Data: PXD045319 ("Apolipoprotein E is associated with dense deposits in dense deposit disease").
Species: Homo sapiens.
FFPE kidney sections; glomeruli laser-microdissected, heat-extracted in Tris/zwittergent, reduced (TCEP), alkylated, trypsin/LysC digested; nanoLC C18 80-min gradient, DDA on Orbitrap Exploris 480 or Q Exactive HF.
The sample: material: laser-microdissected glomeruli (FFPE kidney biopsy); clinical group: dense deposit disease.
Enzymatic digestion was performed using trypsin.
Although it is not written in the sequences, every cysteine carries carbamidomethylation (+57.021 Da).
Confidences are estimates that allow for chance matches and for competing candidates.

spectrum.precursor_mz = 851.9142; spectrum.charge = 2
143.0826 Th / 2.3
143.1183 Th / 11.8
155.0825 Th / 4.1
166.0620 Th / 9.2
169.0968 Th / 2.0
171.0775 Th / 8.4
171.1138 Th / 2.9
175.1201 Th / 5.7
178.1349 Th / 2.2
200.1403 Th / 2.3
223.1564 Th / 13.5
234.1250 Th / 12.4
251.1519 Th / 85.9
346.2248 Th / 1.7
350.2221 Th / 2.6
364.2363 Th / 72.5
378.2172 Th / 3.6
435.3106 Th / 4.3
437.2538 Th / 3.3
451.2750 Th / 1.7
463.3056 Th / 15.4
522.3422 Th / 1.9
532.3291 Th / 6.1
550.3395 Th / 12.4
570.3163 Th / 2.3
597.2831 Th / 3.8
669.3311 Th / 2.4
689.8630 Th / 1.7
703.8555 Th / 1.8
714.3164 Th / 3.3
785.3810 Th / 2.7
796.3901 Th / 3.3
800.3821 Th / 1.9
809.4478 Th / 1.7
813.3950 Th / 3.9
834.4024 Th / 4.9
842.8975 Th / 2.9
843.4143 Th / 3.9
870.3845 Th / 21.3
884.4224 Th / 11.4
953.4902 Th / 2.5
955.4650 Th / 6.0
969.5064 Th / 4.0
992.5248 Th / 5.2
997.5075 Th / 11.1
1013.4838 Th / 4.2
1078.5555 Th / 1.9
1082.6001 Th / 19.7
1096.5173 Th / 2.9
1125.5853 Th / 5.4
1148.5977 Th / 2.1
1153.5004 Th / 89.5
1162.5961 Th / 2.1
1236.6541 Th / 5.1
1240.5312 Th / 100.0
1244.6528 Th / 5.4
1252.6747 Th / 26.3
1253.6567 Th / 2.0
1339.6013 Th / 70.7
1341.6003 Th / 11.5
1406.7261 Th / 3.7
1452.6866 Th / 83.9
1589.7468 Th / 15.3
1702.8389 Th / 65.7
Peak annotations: int(PA) at 169.0968, y1 at 175.1201, a2 at 223.1564, b2 at 251.1519, b3-H2O at 346.2248, int(HLV) at 350.2221, b3 at 364.2363, a4 at 435.3106, int(HLVS) at 437.2538, b4 at 463.3056, a5 at 522.3422, b5-H2O at 532.3291, b5 at 550.3395, y4 at 597.2831, y7 at 870.3845, y10 at 1153.5004, y11 at 1240.5312, y12 at 1339.6013, y13 at 1452.6866, y14 at 1589.7468, p at 1702.8389
Peptide call: LHLVSPADSGEYVCR
Estimated confidence: near certain
Molecular formula: C73H115N21O24S
Calculated monoisotopic mass: 1701.8145 Da
Matched intensity: 75%
Bond coverage: 8 of 14
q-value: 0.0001
From protein: Basement membrane-specific heparan sulfate proteoglycan core protein (HSPG2, P98160)
Position in protein: 2978-2992
Order taken from the database: P6-D8, S9-E11, Y12-C14